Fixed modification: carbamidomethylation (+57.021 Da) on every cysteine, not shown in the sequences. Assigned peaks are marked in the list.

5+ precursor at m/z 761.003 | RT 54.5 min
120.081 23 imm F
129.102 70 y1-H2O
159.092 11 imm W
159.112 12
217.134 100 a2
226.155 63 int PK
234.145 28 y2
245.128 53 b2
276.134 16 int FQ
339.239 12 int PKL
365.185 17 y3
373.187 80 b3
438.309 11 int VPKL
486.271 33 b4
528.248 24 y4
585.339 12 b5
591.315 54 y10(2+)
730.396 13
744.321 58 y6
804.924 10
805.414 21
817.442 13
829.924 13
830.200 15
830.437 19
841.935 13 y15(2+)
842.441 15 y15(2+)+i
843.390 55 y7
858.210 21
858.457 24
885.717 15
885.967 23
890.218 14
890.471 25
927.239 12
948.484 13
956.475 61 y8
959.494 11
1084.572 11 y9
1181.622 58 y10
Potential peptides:
* PFQLVTGRTWKGTAFGGWKSVESVPKLVSEYMSK (confidence 90%)
Theoretical neutral mass: 3799.9760 Da
Source protein: Alcohol dehydrogenase class-3 (ADH5, P11766)
Protein positions: 305-338
Protein's organism: Homo sapiens

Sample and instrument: Species sampled: Homo sapiens. The digestion used trypsin. Fragmentation was carried out by HCD.